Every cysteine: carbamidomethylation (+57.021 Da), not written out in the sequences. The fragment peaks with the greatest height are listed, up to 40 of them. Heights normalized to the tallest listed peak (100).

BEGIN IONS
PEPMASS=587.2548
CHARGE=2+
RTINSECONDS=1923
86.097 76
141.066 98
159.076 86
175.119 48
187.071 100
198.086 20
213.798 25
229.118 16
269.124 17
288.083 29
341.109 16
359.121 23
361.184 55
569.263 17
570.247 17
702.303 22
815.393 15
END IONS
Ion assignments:
175.119: y1
361.184: y3
702.303: y6
815.393: y7
187.071: b2
359.121: b4
569.263: y5-H2O
570.247: y5-NH3
341.109: b4-H2O
159.076: a2
229.118: internal-DL
288.083: internal-DGD
86.097: immonium L/I
Ranking: {"ADGDLDPEGER": "99%"}
Chemical formula: C46H72N14O22
Bond coverage: 5 of 10
Neutral mass: 1172.495 Da
Stretches of unproven order: A1-D2, G3-D4, D6-E8, G9-E10

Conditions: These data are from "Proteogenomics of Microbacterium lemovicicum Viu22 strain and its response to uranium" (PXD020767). Sample from Microbacterium sp. LEw-1055. The sample: strain: Viu22. Enzyme used for proteolysis: trypsin. The peptides were measured on Q Exactive HF.